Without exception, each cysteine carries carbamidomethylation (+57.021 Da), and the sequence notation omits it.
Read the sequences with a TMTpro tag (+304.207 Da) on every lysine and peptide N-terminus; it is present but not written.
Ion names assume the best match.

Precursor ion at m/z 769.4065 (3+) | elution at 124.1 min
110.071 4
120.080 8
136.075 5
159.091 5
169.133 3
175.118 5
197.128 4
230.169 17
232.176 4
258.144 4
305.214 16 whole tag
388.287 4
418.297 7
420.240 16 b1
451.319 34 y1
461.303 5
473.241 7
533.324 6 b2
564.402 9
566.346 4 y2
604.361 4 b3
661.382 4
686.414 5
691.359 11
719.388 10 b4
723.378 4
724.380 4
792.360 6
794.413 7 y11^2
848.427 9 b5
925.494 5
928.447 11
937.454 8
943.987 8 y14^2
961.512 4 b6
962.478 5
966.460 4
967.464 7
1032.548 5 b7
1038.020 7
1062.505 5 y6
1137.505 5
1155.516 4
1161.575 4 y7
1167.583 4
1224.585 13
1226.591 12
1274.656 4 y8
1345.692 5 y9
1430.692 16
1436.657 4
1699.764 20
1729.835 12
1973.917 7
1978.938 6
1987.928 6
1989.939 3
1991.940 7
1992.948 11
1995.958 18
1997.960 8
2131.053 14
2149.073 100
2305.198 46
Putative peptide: DLADELALVDVMEDK, carrying a sodium ion in place of a proton (+21.982 Da) at an undetermined site
How sure: 0.90
Source protein: L-lactate dehydrogenase A chain (Ldha, P06151); Residues: 43-57; Organism: Mus musculus; Observed mass: 2305.198 Da

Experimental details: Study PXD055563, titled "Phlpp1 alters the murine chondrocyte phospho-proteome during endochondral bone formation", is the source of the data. Organism of origin: Mus musculus. Cell lysis in SDS/TEAB, S-trap trypsin digestion, TMTpro labelling, basic pH fractionation into 12 concatenated fractions; part analysed as total proteome, rest Fe-NTA phosphopeptide enriched; nanoLC C18 120 min gradient, Orbitrap Eclipse DDA. Experimental condition: material: chondrocytes; extract: total protein (unenriched); fraction: 05. Peptides were produced with trypsin as the protease.